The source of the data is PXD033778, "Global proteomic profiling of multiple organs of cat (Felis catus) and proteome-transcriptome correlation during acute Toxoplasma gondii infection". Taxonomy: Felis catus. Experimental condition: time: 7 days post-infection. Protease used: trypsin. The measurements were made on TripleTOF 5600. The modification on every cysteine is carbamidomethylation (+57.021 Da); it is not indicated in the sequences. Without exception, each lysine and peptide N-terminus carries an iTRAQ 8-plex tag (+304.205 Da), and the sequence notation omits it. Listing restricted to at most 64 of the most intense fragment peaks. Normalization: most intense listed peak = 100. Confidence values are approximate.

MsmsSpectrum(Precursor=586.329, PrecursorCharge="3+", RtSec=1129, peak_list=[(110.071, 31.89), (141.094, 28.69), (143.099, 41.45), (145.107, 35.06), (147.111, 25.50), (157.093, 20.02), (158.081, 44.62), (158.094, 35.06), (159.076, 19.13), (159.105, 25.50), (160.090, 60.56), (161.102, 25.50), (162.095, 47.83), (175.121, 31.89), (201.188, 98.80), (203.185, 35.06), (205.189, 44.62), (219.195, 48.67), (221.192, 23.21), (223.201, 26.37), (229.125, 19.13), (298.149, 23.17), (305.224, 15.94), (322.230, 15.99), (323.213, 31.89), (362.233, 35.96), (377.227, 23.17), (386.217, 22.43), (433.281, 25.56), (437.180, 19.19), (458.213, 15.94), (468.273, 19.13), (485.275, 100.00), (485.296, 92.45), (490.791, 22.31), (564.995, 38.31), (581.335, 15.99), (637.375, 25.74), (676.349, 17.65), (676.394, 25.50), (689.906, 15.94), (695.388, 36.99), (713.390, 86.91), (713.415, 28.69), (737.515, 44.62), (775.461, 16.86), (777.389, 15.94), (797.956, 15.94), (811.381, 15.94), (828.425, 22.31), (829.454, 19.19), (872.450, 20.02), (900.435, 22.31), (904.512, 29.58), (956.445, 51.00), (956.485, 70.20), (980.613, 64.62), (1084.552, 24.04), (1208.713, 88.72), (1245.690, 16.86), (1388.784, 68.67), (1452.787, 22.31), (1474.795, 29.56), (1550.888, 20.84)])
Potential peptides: {"KGADLDVAGM(+15.99)R": 0.90}
Chemical formula: C60[13C]14H129N21[15N]2O23S
Monoisotopic mass: 1755.9763 Da
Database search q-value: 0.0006
Order not shown by the fragments: G2-A3, L5-D6, V7-A8, G9-M10
Assigned peaks:
b6: 1208.713
y10-CH4SO: 956.485
b4: 980.613
b1: 737.515
y1-NH3: 158.094
y1: 175.121
b3 2+: 433.281
y4-CH4SO: 386.217
y8-CH4SO: 828.425
b8 2+: 689.906
y7: 777.389